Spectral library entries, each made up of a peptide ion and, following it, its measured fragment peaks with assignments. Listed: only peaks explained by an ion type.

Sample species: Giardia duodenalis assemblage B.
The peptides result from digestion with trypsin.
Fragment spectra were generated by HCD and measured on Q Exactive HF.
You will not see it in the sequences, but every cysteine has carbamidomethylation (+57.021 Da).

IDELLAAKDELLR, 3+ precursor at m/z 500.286
915.524  100 [y8]; 175.119  94 [y1]; 201.123  82 [a2]; 693.385  76 [y12^2]; 358.161  65 [b3]; 844.491  56 [y7]
229.118  53 [b2]; 645.356  42 [y5]; 514.808  41 [y9^2]; 458.263  40 [y8^2]; 773.446  31 [y6]; 635.871  27 [y11^2]
1028.600  26 [y9]; 530.327  24 [y4]; 626.865  20 [y11-H2O^2]; 471.247  18 [b4]; 288.202  16 [y2]
Certainty: 99%

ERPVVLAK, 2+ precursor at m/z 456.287
86.097  100 [L/I immonium]; 129.102  46 [y1-H2O]; 147.113  41 [y1]; 130.086  27 [y1-NH3]; 581.342  26 [b5]; 84.081  26 [K-NH3 immonium]
72.082  22 [V immonium]; 694.425  20 [b6]; 218.150  19 [y2]; 765.464  16 [b7]; 102.056  9 [a1]; 482.275  9 [b4]
391.767  8 [y7^2]; 737.466  8 [a7]; 84.045  8 [E-H2O immonium]; 70.066  8 [P immonium]; 553.349  7 [a5]; 666.431  7 [a6]
269.126  7 [b2-NH3]; 201.123  6 [y2-NH3]; 286.152  5 [b2]; 200.141  5 [y2-H2O]; 331.237  5 [y3]; 447.283  3 [parent-H2O^2]
626.426  3 [y6]; 101.108  3 [K immonium]; 291.176  2 [b5^2]
Certainty: 99%